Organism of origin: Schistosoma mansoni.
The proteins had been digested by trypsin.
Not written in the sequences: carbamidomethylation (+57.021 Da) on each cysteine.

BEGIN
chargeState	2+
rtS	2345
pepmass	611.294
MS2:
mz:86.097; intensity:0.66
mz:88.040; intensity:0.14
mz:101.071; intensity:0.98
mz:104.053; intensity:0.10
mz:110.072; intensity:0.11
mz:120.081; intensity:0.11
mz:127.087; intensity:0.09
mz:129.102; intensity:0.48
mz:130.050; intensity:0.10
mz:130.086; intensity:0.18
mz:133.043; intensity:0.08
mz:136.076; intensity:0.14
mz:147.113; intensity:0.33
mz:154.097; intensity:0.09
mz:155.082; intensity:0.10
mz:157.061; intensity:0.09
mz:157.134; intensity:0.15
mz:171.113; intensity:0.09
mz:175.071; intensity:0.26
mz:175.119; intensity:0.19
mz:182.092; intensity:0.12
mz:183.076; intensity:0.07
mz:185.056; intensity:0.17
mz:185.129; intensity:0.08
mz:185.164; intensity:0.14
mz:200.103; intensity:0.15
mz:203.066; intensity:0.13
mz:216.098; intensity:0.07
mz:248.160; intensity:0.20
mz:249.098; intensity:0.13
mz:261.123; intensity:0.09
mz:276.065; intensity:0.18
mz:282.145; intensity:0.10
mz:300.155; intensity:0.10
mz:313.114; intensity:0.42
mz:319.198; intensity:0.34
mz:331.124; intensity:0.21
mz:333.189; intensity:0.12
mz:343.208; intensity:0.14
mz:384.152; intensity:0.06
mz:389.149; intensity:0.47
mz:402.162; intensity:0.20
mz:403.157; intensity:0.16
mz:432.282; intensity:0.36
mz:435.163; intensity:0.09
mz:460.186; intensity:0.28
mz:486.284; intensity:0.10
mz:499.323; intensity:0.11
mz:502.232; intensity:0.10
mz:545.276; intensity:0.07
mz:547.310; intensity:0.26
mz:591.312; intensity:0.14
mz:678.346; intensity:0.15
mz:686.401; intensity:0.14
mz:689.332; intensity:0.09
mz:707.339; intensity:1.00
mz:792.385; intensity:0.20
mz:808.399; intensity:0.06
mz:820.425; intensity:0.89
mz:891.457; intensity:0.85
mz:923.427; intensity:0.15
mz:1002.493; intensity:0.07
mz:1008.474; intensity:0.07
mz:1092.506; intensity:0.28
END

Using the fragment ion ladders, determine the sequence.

The precursor at m/z 611.294, charge 2+, has a neutral mass of 1220.573 Da.

y ladder (C-terminus first), start = water + proton (19.018):
y1 147.113: +128.095 = K
y2 248.160: +101.047 = T
y3 319.198: +71.038 = A
y4 432.282: +113.084 = L/I
y5 547.310: +115.028 = D
y6 707.339: +160.029 = C(+57.02)
y7 820.425: +113.086 = L/I
y8 891.457: +71.032 = A
Subtracting the last y ion from MH+: 330.12 = an open gap

With a proton (1.007) as the starting point, the b ladder from the N-terminus reads:
b2 203.066: +202.059 = tentatively A + M, or D + S, order unknown
b3 331.124: +128.058 = Q
b4 402.162: +71.038 = A

The steps fix [gap 202.059]QALCDLATK, where a mass stands for residues that they leave open. L = Leu or Ile.

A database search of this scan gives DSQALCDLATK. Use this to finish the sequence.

202.059: DS, 202.059 by calculation
Whole peptide: calculated 1220.571 Da, measured 1220.573.

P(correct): 0.99
Fragment ions: 147.113 = y1, 248.160 = y2, 319.198 = y3, 432.282 = y4, 547.310 = y5, 707.339 = y6, 820.425 = y7, 891.457 = y8, 203.066 = b2, 331.124 = b3, 402.162 = b4, 129.102 = y1-H2O, 130.086 = y1-NH3, 689.332 = y6-H2O, 1002.493 = y9-NH3, 185.056 = b2-H2O, 313.114 = b3-H2O, 384.152 = b4-H2O, 88.040 = a1, 175.071 = a2, 157.134 = internal AL-CO, 185.129 = internal AL, 216.098 = internal SQ, 276.065 = internal CD, 300.155 = internal DLA, 389.149 = internal LCD, 460.186 = internal ALCD, 502.232 = internal LCDL, 86.097 = immonium L/I, 101.071 = immonium Q, 133.043 = immonium C(cam)
Further peaks fit a co-eluting peptide: QAVMNSPFAEK (2+), giving 200.103 = b2, 591.312 = y5, 678.346 = y6, 792.385 = y7, 923.427 = y8